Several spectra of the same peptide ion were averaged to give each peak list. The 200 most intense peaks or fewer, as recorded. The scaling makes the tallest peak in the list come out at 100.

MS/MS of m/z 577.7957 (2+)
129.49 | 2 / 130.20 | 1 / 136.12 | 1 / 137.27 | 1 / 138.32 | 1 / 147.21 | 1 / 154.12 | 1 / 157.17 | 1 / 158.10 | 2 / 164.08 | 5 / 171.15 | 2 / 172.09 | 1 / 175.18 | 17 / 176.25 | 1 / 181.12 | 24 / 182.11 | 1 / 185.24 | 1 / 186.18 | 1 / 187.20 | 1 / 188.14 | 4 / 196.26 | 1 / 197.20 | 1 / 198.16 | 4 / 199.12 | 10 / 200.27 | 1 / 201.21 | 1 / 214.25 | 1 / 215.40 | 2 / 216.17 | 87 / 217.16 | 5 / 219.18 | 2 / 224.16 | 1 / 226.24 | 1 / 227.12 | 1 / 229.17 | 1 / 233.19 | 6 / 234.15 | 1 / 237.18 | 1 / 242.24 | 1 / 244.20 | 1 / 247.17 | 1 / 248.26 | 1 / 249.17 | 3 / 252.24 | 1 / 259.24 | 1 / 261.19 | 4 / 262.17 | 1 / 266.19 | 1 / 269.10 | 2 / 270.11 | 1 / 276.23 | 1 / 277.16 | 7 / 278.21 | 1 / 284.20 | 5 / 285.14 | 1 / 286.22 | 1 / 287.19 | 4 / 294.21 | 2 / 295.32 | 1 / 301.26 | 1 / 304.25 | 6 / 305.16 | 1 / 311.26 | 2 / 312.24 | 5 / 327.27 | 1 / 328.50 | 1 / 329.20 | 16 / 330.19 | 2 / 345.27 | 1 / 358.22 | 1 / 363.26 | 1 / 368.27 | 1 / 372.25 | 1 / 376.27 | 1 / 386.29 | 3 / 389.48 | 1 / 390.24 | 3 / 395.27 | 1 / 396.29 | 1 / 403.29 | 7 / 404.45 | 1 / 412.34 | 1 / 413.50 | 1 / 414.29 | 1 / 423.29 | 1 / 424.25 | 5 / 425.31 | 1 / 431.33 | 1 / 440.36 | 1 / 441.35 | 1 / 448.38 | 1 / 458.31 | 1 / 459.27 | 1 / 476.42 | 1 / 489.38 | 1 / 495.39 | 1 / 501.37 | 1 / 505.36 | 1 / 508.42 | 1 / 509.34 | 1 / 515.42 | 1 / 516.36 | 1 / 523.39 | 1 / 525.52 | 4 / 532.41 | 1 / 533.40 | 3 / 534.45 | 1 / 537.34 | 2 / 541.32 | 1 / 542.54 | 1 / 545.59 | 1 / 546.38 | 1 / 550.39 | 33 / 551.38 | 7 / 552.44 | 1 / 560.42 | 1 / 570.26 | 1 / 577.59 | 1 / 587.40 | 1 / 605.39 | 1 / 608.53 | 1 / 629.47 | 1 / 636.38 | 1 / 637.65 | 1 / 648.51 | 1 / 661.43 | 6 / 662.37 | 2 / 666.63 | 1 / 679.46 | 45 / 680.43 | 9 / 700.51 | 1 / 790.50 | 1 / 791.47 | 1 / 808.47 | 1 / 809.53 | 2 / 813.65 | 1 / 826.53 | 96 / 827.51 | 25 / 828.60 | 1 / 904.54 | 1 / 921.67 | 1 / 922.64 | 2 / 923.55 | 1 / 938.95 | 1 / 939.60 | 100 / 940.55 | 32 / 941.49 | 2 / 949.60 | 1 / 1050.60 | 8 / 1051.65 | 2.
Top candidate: SQLFEFVER
How sure: near certain, 99%
Alternatives: none
Mods: none
Molecular formula: C53H79N13O16
Matched intensity: 75%
Cleavages seen: 7 of 8
Matched peaks:
m/z 175.18: y1
m/z 188.14: a2
m/z 198.16: b2-H2O
m/z 199.12: b2-NH3
m/z 216.17: b2
m/z 287.19: y2-NH3
m/z 304.25: y2
m/z 311.26: b3-H2O
m/z 312.24: b3-NH3
m/z 329.20: b3
m/z 386.29: y3-NH3
m/z 403.29: y3
m/z 404.45: y3 isotope
m/z 533.40: y4-NH3
m/z 534.45: y4-NH3 isotope
m/z 550.39: y4
m/z 551.38: y4 isotope
m/z 661.43: y5-H2O
m/z 679.46: y5
m/z 680.43: y5 isotope
m/z 809.53: y6-NH3
m/z 826.53: y6
m/z 827.51: y6 isotope
m/z 939.60: y7
m/z 940.55: y7 isotope
m/z 1050.60: y8-NH3
m/z 1051.65: y8-NH3 isotope

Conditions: Species: Zea mays. Ion dissociation was performed by HCD. Fragment tolerance: 0.5 m/z.